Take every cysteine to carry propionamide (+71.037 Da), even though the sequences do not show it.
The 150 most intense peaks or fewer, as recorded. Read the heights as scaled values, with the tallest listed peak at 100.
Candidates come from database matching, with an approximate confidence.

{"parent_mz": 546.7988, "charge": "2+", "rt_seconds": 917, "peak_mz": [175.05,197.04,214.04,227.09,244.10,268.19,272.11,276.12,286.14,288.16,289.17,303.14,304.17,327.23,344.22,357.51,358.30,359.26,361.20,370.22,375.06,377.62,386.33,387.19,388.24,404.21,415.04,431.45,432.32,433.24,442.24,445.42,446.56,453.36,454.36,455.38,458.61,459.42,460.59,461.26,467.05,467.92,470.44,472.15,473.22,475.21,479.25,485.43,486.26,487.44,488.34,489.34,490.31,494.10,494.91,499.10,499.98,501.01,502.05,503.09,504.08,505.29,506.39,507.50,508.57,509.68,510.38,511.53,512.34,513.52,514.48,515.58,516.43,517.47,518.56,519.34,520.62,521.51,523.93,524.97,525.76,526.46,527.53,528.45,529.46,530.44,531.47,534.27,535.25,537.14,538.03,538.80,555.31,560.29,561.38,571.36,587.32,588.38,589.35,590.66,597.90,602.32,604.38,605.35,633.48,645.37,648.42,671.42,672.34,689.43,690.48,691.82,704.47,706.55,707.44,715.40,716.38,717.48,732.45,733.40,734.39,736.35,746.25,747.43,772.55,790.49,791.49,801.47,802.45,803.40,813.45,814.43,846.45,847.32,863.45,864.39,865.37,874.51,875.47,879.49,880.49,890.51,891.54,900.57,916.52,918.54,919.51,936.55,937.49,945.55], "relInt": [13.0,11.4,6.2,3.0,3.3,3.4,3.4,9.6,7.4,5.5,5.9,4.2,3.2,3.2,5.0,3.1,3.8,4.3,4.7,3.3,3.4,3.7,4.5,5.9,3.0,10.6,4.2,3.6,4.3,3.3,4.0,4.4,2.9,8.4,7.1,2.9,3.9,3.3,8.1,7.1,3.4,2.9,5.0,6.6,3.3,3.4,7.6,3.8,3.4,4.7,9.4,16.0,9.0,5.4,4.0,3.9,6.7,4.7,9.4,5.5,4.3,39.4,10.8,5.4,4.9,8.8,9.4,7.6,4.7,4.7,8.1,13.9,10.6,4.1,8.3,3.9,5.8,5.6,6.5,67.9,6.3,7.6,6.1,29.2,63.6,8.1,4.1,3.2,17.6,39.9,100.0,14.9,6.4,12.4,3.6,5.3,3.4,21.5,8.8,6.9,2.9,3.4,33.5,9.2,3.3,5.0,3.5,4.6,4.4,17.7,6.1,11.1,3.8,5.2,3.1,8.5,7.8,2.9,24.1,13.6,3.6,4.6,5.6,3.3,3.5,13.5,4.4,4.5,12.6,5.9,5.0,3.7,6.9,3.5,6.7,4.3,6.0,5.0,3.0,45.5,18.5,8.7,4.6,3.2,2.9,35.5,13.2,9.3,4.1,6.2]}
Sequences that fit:
- GRFQVTTQR, 99%
Modified residues: none; Monoisotopic mass: 1091.5836 Da; Bonds covered: 8 of 8; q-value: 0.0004; Measured neutral mass: 1091.583 Da; Stretches of unproven order: none
Assignments:
ion	m/z
y(1)	175.05
y(3)	404.21
y(4)	505.29
y(5)	604.38
y(6)	732.45
y(7)	879.49
y(8)^2	518.56
b(3)	361.20
b(4)	489.34
b(5)	588.38
b(6)	689.43
b(7)	790.49
b(8)	918.54
y(4)-17	488.34
y(6)-17	715.40
b(3)-17	344.22
b(5)-17	571.36
b(6)-18	671.42
a(8)	890.51
precursor-18^2	538.03
y(4) M+1	506.39
b(5) M+1	589.35
y(5) M+1	605.35
b(6) M+1	690.48
y(6) M+1	733.40
b(7) M+1	791.49
y(7) M+1	880.49
b(8) M+1	919.51

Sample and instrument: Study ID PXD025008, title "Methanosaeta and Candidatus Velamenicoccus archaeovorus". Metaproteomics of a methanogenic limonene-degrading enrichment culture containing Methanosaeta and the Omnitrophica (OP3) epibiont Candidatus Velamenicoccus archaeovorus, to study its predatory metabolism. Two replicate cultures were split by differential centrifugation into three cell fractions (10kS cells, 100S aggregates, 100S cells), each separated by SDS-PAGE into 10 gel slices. Conditions of this sample: run type: fraction series; organism: Methanosaeta and Candidatus Velamenicoccus archaeovorus (enrichment culture); material: cells; medium: methanogenic medium with limonene as carbon source; fraction: gel slice 10. Protease: trypsin. MS/MS on LTQ Orbitrap Velos, fragmentation by CID. MS2 resolution: low (0.5 m/z tolerance).